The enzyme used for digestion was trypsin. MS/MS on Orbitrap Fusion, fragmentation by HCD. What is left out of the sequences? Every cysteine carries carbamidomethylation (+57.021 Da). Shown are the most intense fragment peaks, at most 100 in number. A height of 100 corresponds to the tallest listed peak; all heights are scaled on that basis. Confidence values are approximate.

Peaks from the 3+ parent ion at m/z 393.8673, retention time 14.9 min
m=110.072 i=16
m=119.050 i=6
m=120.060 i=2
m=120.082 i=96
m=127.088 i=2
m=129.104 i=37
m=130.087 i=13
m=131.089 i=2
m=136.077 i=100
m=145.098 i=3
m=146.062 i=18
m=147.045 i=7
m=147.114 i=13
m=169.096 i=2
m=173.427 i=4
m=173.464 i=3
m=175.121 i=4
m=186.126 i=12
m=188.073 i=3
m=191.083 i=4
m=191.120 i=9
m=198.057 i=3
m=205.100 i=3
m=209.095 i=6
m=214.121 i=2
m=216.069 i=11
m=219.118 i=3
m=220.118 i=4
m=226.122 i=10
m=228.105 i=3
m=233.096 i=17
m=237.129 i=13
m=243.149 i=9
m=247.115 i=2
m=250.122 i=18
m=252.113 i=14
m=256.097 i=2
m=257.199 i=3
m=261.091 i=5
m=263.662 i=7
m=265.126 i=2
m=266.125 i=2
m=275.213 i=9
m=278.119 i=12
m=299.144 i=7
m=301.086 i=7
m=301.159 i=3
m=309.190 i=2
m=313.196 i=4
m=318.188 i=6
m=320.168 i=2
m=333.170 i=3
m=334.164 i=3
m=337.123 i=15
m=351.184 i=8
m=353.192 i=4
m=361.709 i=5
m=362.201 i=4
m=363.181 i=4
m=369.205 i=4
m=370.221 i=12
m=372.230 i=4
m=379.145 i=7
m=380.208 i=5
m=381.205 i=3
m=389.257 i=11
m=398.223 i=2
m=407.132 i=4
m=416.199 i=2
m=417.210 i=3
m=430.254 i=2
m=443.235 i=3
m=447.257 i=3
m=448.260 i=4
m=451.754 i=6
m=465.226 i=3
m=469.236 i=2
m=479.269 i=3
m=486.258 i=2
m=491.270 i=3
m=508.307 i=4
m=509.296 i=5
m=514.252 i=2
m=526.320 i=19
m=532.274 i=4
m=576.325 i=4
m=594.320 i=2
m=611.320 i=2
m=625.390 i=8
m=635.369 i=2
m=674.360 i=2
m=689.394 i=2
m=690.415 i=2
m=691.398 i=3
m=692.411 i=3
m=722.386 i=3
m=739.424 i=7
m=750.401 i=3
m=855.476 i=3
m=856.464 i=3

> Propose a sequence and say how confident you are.
NYYNVHNKK
Est. probability: 0.99

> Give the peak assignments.
110.072 imm(H); 129.104 y1-H2O; 130.087 y1-NH3; 131.089 y1-NH3 isotope; 136.077 imm(Y); 147.114 y1; 250.122 a2; 257.199 y2-H2O; 261.091 b2-NH3; 263.662 y4^2; 275.213 y2; 278.119 b2; 313.196 y5^2; 351.184 int. NVH; 361.709 y6-NH3^2; 370.221 y6^2; 372.230 y3-NH3; 380.208 int. HNK; 389.257 y3; 451.754 y7^2; 465.226 int. NVHN; 508.307 y4-H2O; 509.296 y4-NH3; 514.252 int. YNVH; 526.320 y4; 625.390 y5

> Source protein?
Major outer membrane protein (HMPREF0397_1003, D5RCR8), residues 242 to 250.

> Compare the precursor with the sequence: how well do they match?
Computed m/z 393.8684, giving -2.7 ppm error.

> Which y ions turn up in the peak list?
y1, y2, y3, y4, y5, y6 and y7.